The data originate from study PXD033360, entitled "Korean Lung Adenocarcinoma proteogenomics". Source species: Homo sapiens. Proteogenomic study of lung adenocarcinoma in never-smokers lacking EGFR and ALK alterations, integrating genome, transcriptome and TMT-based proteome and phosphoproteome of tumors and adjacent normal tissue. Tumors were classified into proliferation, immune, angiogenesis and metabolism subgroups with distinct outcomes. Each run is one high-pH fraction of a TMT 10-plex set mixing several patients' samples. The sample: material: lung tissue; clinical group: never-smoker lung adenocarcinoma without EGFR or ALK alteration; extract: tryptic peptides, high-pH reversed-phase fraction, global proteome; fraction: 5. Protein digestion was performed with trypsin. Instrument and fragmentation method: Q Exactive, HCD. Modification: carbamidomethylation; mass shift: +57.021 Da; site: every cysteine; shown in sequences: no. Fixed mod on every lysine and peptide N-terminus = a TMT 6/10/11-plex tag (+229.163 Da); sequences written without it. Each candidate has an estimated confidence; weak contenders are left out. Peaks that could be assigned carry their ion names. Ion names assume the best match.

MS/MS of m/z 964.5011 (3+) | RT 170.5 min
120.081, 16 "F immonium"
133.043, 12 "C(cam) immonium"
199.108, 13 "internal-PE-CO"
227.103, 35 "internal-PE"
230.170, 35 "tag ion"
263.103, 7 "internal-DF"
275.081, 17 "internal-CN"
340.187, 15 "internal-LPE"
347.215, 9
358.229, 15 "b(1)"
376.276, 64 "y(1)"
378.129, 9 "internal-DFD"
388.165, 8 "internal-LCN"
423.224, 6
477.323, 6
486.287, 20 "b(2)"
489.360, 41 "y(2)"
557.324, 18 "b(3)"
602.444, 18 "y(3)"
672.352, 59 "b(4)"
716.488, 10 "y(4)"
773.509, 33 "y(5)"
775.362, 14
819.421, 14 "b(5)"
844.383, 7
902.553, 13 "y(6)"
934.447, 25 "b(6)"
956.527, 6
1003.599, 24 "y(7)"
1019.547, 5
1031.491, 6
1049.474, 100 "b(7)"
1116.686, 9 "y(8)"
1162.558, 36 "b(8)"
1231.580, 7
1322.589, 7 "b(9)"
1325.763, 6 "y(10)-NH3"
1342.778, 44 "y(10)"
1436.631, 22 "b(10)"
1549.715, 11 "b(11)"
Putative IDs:
1. QQADFDDLCNLPELTEGNLLK [almost certain, 99%]
Calculated mass: 2890.4788 Da; Precursor error: +0.9 ppm; Explained intensity: 92%; Bonds covered: 19 of 20; Precursor neutral mass: 2890.481 Da; Order not fixed by the main ion series: P12-E13